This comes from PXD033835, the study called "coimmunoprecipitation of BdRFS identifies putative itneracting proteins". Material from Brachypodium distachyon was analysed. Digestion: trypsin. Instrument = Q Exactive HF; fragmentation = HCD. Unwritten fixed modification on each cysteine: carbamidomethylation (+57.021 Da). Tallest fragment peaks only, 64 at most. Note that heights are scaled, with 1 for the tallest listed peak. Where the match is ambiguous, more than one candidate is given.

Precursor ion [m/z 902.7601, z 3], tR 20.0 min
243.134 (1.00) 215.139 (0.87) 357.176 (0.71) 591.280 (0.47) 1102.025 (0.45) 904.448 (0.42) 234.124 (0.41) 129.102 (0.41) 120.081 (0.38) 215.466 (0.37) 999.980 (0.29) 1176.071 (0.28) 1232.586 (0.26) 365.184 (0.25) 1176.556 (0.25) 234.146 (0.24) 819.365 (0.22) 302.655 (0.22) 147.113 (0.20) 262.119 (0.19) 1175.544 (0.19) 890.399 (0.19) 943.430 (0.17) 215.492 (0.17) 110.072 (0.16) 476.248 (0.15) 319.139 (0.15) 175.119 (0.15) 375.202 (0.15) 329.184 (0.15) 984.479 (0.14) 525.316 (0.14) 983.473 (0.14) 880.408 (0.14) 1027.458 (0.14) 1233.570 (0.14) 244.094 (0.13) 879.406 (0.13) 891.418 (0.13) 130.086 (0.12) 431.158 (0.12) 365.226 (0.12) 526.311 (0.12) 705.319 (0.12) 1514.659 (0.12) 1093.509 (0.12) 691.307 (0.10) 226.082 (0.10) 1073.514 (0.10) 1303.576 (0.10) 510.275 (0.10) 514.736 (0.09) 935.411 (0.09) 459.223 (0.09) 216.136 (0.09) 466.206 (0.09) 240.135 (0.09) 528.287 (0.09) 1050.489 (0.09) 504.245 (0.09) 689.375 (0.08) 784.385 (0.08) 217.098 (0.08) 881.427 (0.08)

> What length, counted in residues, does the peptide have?
The peptide has 24 residues.

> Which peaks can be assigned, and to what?
immonium H = 110.07, immonium F = 120.08, y1-H2O = 129.10, y1-NH3 = 130.09, y1 = 147.11, a2 = 215.14, y2-H2O = 216.14, int EN-H2O = 226.08, int NF-CO = 234.12, y2 = 234.15, b2 = 243.13, int EN = 244.09, int NF = 262.12, int NFG = 319.14, a3 = 329.18, b3 = 357.18, y3 = 365.18, int NFGF = 466.21, a4 = 476.25, b4 = 504.25, y5 = 591.28, b6-NH3 = 691.31, y6 = 705.32, y7 = 819.37, y16 2+ = 879.41, y8 = 890.40, y17 2+ = 943.43, y18 2+ = 999.98, y9 = 1027.46, y19 2+ = 1073.51, y20-NH3 2+ = 1093.51, y20 2+ = 1102.03, y21 2+ = 1175.54, y22 2+ = 1232.59, y11 = 1303.58, y14 = 1514.66

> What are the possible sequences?
LENFGFIQSRPGGEFHANNPEMSK
Certainty: 0.99
Runners-up: none

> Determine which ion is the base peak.
The peak at m/z 243.134 belongs to b2, i.e. the first 2 residues (LE), charge 1+.

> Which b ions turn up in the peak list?
b2, b3 and b4.